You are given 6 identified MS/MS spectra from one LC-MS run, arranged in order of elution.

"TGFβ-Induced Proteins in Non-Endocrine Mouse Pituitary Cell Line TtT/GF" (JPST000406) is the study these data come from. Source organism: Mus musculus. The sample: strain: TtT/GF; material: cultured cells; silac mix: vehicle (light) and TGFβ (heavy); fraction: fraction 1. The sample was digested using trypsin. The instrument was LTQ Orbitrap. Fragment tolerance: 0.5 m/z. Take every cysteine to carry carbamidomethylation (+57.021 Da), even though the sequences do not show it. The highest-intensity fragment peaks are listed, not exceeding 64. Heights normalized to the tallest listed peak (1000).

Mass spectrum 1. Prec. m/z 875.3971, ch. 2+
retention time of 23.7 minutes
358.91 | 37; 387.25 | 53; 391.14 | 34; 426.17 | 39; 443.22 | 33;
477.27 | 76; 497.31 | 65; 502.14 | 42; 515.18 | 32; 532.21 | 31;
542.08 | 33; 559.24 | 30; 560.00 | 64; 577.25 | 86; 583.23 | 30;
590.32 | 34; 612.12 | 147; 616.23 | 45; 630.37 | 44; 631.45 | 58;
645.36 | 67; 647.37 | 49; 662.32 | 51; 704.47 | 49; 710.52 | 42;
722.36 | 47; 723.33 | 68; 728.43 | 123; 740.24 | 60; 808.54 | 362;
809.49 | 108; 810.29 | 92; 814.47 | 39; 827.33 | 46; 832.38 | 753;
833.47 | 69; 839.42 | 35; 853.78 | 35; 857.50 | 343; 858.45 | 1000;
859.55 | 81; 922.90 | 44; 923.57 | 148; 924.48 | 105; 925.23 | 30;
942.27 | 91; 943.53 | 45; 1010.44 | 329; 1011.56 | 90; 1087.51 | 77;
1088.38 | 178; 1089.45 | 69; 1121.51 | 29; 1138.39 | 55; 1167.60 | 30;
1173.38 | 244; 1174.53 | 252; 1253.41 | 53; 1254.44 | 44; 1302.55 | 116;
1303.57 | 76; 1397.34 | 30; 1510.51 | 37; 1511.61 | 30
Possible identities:
* ADNFEYSDPVDGSISK(+6) (prob. 0.99)
Peak assignments:
808.54	y8+
1010.44	y10+
1173.38	y11+
923.57	y9+
612.12	y6+
1302.55	y12+
809.49	y8+ 13C
924.48	y9+ 13C
942.27	b8+
1011.56	y10+ 13C
577.25	b5+
1303.57	y12+ 13C
723.33	b6-NH3+
497.31	y5+
560.00	b5-NH3+
740.24	b6+
1138.39	b10+
1253.41	b11+
722.36	b6-H2O+
827.33	b7+
1254.44	b11+ 13C
1510.51	b14+
559.24	b5-H2O+
925.23	b8-NH3+
1511.61	b14+ 13C
1397.34	b13+
1121.51	b10-NH3+

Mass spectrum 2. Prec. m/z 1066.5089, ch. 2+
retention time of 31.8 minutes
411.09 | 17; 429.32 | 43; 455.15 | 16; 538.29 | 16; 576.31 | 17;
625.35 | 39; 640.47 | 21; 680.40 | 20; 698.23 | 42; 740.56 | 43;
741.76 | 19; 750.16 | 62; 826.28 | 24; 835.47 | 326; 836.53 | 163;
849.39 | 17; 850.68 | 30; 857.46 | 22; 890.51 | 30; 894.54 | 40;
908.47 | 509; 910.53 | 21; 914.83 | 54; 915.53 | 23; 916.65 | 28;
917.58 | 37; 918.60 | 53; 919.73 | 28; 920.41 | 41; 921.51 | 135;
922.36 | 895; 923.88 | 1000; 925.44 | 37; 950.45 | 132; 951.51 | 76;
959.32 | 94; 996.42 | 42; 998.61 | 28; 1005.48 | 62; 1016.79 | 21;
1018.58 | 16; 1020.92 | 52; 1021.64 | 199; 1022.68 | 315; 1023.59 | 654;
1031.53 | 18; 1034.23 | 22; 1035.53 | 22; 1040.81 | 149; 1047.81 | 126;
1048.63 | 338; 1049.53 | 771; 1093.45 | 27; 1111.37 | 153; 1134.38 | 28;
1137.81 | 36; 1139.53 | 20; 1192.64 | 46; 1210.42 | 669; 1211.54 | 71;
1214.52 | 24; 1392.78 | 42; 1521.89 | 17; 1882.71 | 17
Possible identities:
* DVAPPMEEEIVPGNDTTSPK(+6) (prob. 0.90)
Peak assignments:
923.88	y17++
922.36	y9+
1210.42	b11+
1021.64	y10+
1111.37	b10+
950.45	y18-H2O++
959.32	y18++
1211.54	b11+ 13C
750.16	y7-H2O+
1192.64	b11-H2O+
1392.78	y13+
1134.38	y11+
1093.45	b10-H2O+
1882.71	b18+

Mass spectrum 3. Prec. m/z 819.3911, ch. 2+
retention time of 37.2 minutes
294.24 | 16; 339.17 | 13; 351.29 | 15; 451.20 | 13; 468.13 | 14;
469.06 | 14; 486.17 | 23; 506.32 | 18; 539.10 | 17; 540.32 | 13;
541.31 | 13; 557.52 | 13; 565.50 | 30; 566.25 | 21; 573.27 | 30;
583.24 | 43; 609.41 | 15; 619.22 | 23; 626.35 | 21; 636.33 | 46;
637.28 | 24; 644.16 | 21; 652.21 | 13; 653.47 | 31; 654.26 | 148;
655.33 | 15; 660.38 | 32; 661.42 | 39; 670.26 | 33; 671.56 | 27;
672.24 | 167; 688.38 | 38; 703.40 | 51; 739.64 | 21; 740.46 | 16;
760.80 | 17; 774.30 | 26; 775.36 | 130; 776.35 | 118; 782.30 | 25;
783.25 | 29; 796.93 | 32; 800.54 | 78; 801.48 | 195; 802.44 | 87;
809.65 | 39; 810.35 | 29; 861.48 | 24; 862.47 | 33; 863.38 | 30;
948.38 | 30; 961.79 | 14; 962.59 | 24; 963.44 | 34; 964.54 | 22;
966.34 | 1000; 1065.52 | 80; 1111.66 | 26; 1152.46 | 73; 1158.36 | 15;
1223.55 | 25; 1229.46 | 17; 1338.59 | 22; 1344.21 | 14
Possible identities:
* GEIDASVPEMEADLR(+6) (prob. 0.99)
Peak assignments:
966.34	y8+
672.24	b7+
654.26	b7-H2O+
1065.52	y9+
1152.46	y10+
573.27	b6+
948.38	y8-H2O+
810.35	precursor-H2O++
1223.55	y11+
486.17	b5+
1338.59	y12+
1229.46	b12+
655.33	b7-H2O+ 13C
468.13	b5-H2O+

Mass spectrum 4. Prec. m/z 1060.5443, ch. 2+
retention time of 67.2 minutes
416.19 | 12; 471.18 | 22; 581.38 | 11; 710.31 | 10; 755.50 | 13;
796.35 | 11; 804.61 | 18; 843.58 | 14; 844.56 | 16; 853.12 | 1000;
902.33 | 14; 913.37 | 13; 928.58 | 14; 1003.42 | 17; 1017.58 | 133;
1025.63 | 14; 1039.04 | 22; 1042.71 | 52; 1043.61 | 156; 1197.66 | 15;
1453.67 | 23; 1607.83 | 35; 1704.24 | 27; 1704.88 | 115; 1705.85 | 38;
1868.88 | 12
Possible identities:
* SDNVPPPTDLQFVELTDVK(+6) (prob. 0.90)
Peak assignments:
853.12	y15++
1704.88	y15+
1705.85	y15+ 13C
1607.83	y14+
1868.88	b17+
416.19	b4+
581.38	y5+
710.31	y6+

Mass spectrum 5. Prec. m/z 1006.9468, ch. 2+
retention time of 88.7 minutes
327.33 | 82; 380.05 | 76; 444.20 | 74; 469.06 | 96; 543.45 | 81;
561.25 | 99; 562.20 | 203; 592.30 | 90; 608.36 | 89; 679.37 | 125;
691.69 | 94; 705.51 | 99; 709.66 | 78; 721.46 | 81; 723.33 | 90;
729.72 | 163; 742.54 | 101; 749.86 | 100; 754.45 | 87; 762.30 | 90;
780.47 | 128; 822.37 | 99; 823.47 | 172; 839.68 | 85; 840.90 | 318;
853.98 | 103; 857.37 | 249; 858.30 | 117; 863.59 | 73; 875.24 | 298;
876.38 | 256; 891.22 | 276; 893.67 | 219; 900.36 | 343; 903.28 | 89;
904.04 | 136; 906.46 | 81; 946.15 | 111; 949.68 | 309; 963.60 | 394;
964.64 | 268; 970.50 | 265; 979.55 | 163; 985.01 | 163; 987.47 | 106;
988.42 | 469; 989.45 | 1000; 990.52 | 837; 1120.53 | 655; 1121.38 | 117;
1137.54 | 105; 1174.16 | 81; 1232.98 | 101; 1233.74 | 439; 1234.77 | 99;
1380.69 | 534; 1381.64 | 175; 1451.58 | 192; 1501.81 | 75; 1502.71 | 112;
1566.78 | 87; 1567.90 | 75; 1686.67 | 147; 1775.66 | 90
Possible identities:
* GPEYDAFLDEFMEAASSK(+6) (prob. 0.99)
Peak assignments:
1120.53	y10+
1380.69	y12+
988.42	y9-NH3+
1233.74	y11+
875.24	b8-H2O+
893.67	b8+
562.20	b5+
1451.58	y13+
1381.64	y12+ 13C
1686.67	b15+
780.47	b7+
1121.38	y10+ 13C
987.47	y9-H2O+
1137.54	b10+
1234.77	y11+ 13C
469.06	y5+
762.30	b7-H2O+
1566.78	y14+
327.33	y3+
380.05	y4-H2O+
1567.90	y14+ 13C

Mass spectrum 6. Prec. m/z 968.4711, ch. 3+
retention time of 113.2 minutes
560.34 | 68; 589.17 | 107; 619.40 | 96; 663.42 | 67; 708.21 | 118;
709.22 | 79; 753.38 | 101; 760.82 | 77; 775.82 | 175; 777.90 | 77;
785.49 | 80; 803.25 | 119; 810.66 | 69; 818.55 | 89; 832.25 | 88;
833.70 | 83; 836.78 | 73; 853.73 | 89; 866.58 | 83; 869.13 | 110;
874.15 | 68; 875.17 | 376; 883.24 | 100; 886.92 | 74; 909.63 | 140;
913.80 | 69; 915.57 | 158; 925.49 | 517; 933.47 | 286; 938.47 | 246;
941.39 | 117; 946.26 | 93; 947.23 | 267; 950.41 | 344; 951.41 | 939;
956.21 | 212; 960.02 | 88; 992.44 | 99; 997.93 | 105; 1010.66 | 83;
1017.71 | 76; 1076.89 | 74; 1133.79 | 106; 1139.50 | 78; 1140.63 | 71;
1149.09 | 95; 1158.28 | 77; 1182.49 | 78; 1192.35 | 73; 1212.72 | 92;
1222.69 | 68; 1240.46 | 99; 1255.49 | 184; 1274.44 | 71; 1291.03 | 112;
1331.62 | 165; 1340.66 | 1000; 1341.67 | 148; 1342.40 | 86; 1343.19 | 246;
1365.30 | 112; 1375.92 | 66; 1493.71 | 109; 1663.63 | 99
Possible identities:
* FDPTQFQDCIIQGLTETGTDLEAVAK(+6) (prob. 0.90)
Peak assignments:
1340.66	b24++
951.41	a8+
938.47	b16-H2O++
1255.49	b22++
775.82	b13++
1331.62	b24-H2O++
909.63	y9+
1291.03	b23++
1493.71	b12+
589.17	b5+
997.93	b17++
883.24	y17++ or b15++
992.44	y10-H2O+
1663.63	b14+
1240.46	y12+
619.40	y6-NH3+
1149.09	y21-H2O++
832.25	b14++
1010.66	y10+
1158.28	y21++
760.82	y15-H2O++
1017.71	b18-H2O++
1076.89	b19++